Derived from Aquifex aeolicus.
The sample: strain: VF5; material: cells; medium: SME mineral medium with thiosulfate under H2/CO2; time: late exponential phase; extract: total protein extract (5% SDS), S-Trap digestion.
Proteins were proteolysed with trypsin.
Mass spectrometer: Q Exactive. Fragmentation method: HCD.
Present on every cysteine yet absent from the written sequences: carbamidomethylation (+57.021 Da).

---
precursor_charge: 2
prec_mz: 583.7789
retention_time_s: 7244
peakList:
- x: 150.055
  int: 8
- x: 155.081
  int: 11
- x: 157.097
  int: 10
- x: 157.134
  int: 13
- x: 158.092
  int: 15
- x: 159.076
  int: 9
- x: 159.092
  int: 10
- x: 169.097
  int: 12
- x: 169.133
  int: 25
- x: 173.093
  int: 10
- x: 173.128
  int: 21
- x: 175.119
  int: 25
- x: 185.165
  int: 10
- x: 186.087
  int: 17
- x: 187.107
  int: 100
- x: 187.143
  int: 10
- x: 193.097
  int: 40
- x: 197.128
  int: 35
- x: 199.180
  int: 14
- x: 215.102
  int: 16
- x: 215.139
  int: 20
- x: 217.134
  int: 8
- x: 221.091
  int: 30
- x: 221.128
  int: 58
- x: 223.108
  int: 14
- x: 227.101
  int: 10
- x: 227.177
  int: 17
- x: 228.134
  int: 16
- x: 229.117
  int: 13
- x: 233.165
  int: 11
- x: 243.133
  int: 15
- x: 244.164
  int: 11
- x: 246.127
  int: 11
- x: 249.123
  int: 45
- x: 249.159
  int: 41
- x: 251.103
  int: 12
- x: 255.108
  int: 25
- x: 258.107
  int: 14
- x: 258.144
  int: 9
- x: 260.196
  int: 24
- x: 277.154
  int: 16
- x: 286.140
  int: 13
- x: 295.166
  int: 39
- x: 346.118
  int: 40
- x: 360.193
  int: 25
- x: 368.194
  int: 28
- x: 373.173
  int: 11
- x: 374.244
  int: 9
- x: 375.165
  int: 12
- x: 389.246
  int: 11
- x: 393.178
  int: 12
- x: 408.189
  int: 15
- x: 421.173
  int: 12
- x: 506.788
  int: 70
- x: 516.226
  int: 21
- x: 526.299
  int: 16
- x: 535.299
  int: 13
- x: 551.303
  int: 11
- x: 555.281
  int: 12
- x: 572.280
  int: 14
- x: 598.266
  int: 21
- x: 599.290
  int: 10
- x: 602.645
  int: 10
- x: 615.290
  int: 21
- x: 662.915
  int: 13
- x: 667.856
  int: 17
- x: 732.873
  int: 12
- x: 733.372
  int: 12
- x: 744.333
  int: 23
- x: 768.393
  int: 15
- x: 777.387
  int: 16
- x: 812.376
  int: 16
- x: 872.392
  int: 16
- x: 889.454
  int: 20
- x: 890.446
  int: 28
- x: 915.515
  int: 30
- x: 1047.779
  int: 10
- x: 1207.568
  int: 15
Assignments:
295.17	y(2)+
186.09	b(2)+
346.12	b(3)+
516.23	b(5)+
615.29	b(6)+
744.33	b(7)+
872.39	b(9)+
277.15	y(2)-H2O+
598.27	b(6)-NH3+
158.09	a(2)+
Likeliest peptide: NACIGVEAGYL - probable, 85%
Precursor error: -0.4 ppm | Explained intensity: 15% | Bonds covered: 6 of 10 | Source protein: CoA-binding domain-containing protein (aq_1869, O67717) | Position in protein: 127-137 | Protein's organism: Aquifex aeolicus